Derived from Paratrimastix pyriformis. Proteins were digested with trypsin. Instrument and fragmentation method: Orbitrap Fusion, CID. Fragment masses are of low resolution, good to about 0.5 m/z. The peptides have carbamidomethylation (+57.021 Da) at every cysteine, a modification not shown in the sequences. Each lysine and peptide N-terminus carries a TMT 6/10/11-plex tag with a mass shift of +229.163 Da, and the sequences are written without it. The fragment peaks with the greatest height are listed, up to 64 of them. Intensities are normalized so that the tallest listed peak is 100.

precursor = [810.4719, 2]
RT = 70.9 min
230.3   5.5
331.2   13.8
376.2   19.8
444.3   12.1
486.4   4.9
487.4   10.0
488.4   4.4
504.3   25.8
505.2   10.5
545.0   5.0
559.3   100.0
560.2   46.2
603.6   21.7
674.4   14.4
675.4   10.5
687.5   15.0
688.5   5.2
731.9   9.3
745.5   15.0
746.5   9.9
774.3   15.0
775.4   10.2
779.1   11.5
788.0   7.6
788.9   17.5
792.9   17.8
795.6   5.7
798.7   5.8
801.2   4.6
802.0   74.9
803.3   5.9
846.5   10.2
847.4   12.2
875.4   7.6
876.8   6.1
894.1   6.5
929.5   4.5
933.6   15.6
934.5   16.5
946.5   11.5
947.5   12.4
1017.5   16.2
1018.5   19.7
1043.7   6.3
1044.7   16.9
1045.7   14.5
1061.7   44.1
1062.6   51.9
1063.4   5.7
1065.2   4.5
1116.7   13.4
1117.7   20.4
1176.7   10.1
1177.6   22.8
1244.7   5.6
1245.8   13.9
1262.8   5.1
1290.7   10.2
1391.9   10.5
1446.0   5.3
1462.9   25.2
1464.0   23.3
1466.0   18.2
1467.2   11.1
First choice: TLDQSTAAVQK (confidence 99%)
PTMs: only the fixed ones
Calculated monoisotopic mass: 1618.9296 Da
Precursor mass error: -0.2 ppm
Cleavages seen: 10 of 10
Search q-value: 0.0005
Source protein: Uncharacterized protein (PAPYR_3698, A0ABQ8UQI1)
Species: Paratrimastix pyriformis
Order not shown by the fragments: none
Marked peaks: b3 = 559.3, b3 iso1 = 560.2, y8 = 1061.7, y2 = 504.3, y3 = 603.6, y1 = 376.2, b8 = 1017.5, y7 = 933.6, b5 = 774.3, y5 = 745.5, b4 = 687.5, y4 = 674.4, b1 = 331.2, b9 = 1116.7, a6 = 847.4, b2 = 444.3, b7 = 946.5, y2 iso1 = 505.2, y6 = 846.5, y9 = 1176.7, y2-NH3 = 487.4, b6 = 875.4, y8-H2O = 1043.7, b10 = 1244.7, b4 iso1 = 688.5, y2-H2O = 486.4, b7-NH3 = 929.5, y2-NH3 iso1 = 488.4